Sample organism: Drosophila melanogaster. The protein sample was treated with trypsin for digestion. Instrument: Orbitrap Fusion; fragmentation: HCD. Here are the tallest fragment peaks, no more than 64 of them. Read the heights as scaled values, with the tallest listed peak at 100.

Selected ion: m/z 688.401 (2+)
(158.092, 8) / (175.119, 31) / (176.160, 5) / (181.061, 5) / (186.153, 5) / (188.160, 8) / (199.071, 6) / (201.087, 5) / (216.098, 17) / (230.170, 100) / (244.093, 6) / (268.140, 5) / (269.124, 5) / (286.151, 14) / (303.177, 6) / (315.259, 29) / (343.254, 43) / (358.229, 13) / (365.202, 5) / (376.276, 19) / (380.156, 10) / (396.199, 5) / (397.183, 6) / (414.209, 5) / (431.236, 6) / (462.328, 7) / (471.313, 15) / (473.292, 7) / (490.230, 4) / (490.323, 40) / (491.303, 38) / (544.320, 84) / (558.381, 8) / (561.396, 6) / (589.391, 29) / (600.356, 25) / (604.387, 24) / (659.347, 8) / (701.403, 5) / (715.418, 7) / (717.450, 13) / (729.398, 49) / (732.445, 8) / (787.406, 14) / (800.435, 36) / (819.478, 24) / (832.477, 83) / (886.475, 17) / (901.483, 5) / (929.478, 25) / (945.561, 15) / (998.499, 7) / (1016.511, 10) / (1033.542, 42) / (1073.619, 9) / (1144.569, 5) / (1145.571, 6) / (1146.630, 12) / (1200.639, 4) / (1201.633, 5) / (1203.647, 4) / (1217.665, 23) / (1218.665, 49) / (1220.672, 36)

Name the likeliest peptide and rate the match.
{"[TMT6plex]-LFVQDLQQR": 0.99}

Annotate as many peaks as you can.
175.119: y1
303.177: y2
431.236: y3
544.320: y4
659.347: y5
787.406: y6
886.475: y7
1033.542: y8
343.254: b1
490.323: b2
589.391: b3
717.450: b4
832.477: b5
945.561: b6
1073.619: b7
158.092: y1-NH3
286.151: y2-NH3
414.209: y3-NH3
1016.511: y8-NH3
315.259: a1
462.328: a2
561.396: a3
216.098: int QD-CO
244.093: int QD
490.230: int FVQD
230.170: whole tag

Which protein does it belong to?
Kinesin heavy chain (Khc, P17210), residues 823 to 831.

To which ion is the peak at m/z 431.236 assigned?
The peak at m/z 431.236 is y3: the last 3 residues (QQR), charge 1+.

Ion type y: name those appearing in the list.
y1, y2, y3, y4, y5, y6, y7 and y8.

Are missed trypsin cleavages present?
Zero.